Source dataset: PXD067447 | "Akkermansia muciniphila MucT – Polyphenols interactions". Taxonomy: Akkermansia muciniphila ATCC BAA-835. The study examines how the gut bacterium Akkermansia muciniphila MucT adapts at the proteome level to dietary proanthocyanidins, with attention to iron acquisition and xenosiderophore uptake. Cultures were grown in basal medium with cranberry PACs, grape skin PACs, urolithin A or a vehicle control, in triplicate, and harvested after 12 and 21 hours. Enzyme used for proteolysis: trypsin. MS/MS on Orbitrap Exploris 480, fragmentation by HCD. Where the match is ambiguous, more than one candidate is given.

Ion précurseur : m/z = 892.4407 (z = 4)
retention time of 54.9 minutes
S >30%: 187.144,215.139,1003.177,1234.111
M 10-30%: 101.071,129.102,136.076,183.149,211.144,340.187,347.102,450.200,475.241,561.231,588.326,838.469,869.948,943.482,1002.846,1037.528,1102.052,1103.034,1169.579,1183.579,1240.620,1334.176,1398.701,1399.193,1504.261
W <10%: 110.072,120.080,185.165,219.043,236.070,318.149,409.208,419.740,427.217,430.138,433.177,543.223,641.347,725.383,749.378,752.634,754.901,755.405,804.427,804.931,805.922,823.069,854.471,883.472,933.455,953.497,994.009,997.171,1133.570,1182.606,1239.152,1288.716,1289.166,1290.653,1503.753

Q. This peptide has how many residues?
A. 32 residues long.

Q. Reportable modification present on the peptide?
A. Negative.

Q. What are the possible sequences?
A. TICDQPLESLTYESTFGALEKASEDLHLGWGR
How sure: 90%
Runners-up: -

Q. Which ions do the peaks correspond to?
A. 475.241 (y4); 588.326 (y5); 725.383 (y6); 838.469 (y7); 419.740 (y7(2+)); 953.497 (y8); 1169.579 (y10); 1240.620 (y11); 749.378 (y13(2+)); 805.922 (y14(2+)); 869.948 (y16(2+)); 943.482 (y17(2+)); 994.009 (y18(2+)); 1037.528 (y19(2+)); 1102.052 (y20(2+)); 1183.579 (y21(2+)); 1234.111 (y22(2+)); 823.069 (y22(3+)); 1290.653 (y23(2+)); 1334.176 (y24(2+)); 1398.701 (y25(2+)); 1503.753 (y27(2+)); 1002.846 (y27(3+)); 215.139 (b2); 318.149 (b3); 433.177 (b4); 561.231 (b5); 543.223 (b5-18); 187.144 (a2); 183.149 (int(PL-28)); 211.144 (int(PL)); 219.043 (int(CD)); 340.187 (int(PLE)); 347.102 (int(CDQ)); 101.071 (imm(Q)); 110.072 (imm(H)); 120.080 (imm(F)); 136.076 (imm(Y)); 1003.177 (y27(3+) 13C); 1399.193 (y25(2+) 13C); 1504.261 (y27(2+) 13C)

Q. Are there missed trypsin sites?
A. Missed after K21; count 1.

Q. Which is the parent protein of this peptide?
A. oligopeptidase A (Amuc_2167, B2UPU6), residues 39 to 70.

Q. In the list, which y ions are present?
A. y4, y5, y6, y7, y8, y10, y11, y13, y14, y16, y17, y18, y19, y20, y21, y22, y23, y24, y25 and y27.

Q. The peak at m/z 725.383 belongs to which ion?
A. That's y6 at m/z 725.383, in other words the last 6 residues (HLGWGR), charge 1+.